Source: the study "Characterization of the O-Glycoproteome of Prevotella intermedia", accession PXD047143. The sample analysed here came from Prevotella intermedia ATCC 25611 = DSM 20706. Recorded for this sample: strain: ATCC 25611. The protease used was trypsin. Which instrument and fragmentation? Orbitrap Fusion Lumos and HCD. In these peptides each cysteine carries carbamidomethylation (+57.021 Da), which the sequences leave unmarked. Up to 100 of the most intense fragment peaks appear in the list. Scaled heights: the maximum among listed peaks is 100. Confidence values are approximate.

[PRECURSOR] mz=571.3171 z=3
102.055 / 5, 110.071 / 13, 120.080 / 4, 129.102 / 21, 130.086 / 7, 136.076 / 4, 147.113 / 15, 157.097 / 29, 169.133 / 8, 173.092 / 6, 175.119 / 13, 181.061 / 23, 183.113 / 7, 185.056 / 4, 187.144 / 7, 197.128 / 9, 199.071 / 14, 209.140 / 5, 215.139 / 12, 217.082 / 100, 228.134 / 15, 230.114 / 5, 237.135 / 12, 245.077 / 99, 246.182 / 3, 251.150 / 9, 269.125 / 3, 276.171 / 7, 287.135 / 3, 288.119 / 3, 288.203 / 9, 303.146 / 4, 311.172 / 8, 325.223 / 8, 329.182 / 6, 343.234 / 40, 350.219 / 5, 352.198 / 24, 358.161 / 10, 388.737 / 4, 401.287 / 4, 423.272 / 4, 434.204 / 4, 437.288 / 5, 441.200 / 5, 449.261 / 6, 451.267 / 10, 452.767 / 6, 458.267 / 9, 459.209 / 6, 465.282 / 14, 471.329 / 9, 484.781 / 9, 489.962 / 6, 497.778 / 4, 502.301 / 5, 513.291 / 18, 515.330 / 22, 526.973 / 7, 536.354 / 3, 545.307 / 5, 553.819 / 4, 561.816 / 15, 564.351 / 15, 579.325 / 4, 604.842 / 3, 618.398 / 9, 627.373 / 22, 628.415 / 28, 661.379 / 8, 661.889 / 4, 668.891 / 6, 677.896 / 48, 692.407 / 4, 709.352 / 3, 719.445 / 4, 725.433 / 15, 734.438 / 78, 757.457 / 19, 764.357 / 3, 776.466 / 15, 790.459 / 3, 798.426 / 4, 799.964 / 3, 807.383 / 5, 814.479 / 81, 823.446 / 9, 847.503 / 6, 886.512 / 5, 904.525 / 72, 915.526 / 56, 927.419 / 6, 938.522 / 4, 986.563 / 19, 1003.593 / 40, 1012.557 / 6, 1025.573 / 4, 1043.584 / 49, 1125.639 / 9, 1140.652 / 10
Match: DELTLHVGAGTFKPVK
Probability correct: 99%
Elemental formula: C78H126N20O23
Mass error: -0.6 ppm
Bond coverage: 14 of 15
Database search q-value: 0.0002
Precursor neutral mass: 1710.929 Da
Stretches of unproven order: D1-E2
Fragment annotation: y1 147.113 | y2 246.182 | y3 343.234 | y4 471.329 | y5 618.398 | y6 719.445 | y7 776.466 | y7 2+ 388.737 | y8 847.503 | y9 904.525 | y9 2+ 452.767 | y10 1003.593 | y10 2+ 502.301 | y11 1140.652 | y12 2+ 627.373 | y13 2+ 677.896 | y14 2+ 734.438 | y14 3+ 489.962 | b2 245.077 | b3 358.161 | b4 459.209 | b6 709.352 | y1-H2O 129.102 | y1-NH3 130.086 | y3-H2O 325.223 | y9-H2O 886.512 | y10-NH3 986.563 | y13-H2O 2+ 668.891 | y14-H2O 2+ 725.433 | b4-H2O 441.200 | a2 217.082 | int PV-CO 169.133 | int LT-CO 187.144 | int PV 197.128 | int HV-CO 209.140 | int LT 215.139 | int AGT 230.114 | int HV 237.135 | int LH 251.150 | int FK 276.171 | int GAGT 287.135 | int LHV 350.219 | int TLH 352.198 | int TLHV 451.267 | int LTLH 465.282 | E immonium 102.055 | H immonium 110.071 | F immonium 120.080
Probable co-eluting peptide: VGATGEINIIR, 2+, precursor 571.83. Ions: b2 157.097 | y1 175.119 | b3 228.134 | y2 288.203 | b4 329.182 | y3 401.287 | y4 515.330 | y5 628.415 | y6 757.457 | y7 814.479 | y8 915.526 | y10 1043.584